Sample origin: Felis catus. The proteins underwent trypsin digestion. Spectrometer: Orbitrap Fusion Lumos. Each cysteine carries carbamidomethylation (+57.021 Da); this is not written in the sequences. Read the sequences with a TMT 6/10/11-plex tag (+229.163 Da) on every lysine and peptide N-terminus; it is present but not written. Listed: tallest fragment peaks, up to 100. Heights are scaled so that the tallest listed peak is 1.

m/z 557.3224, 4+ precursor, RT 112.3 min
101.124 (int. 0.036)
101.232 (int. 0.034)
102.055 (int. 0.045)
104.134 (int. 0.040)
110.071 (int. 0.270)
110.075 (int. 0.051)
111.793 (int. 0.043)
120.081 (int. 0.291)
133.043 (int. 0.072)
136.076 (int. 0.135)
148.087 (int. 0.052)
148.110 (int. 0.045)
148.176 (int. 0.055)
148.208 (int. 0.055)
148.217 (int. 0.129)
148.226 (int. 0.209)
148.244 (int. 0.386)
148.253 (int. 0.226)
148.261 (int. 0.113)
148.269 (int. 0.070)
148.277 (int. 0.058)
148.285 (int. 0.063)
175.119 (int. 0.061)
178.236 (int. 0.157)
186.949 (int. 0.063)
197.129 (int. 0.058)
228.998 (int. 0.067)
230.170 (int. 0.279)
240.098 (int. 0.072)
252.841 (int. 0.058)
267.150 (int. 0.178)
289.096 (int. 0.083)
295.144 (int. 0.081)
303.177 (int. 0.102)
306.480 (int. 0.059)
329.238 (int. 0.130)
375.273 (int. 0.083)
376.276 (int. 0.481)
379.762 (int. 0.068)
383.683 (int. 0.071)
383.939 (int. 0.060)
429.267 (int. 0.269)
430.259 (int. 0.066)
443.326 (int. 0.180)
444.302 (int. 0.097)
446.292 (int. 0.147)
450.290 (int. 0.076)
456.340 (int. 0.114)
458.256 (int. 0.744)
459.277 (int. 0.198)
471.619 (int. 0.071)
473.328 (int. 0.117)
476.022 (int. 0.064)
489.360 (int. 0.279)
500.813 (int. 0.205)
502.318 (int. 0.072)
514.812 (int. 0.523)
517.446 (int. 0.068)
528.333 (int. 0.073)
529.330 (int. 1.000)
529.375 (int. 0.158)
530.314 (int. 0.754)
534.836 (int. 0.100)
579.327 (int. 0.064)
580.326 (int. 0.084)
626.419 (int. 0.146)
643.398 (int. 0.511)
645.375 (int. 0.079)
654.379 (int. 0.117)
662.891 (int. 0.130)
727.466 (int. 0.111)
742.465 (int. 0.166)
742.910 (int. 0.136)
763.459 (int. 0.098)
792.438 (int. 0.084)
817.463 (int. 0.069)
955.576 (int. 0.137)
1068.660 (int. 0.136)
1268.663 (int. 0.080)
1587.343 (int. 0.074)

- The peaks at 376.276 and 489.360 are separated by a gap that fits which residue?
  Gap: 113.084 | Match: leucine or isoleucine (L/I) | Residue mass: 113.084

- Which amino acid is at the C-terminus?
  The residue is lysine (K).

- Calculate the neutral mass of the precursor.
  2225.260 Da, calculated as (m/z − 1.00728) × 4.

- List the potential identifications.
  TQAIVCQQLDLTHLK
How sure: 99%

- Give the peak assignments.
  - 110.071: imm. H
- 133.043: imm. C(cam)
- 230.170: cleaved tag
- 376.276: y1
- 459.277: b2
- 489.360: y2
- 502.318: a3
- 530.314: b3
- 534.836: y7++
- 626.419: y3
- 643.398: b4
- 654.379: y9-NH3++
- 662.891: y9++
- 727.466: y4
- 742.465: b5
- 742.910: y10++
- 792.438: y11++
- 955.576: y6
- 1068.660: y7

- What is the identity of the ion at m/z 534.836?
  m/z 534.836 is labelled y7++, which refers to the last 7 residues (LDLTHLK), charge 2+.

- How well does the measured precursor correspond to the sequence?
  The computed m/z is 557.3225; the error is therefore -0.1 ppm.